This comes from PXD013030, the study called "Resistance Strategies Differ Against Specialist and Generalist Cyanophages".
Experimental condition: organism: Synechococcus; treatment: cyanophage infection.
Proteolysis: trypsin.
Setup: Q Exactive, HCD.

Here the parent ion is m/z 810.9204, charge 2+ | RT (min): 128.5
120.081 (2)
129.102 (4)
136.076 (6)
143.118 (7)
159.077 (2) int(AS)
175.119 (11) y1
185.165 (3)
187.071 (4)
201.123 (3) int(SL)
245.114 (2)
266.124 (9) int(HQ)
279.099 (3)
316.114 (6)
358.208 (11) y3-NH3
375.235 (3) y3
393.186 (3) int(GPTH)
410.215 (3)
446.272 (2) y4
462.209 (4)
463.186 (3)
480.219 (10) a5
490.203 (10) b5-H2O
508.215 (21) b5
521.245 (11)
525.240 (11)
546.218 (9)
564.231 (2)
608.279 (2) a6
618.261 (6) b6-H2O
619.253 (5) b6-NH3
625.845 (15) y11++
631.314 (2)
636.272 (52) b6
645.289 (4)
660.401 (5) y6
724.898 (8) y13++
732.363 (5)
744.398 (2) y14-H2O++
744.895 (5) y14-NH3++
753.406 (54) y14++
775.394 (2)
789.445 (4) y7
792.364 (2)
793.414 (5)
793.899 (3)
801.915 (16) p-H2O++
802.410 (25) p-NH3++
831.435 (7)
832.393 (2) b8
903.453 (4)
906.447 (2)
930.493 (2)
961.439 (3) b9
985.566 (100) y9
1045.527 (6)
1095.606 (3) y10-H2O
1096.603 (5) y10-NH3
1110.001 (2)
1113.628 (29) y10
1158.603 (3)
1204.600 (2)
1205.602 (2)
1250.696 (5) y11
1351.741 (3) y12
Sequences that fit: {"DGPTHQPVETLASLR": 0.65, "DGPTHQPVETIASLR": 0.30}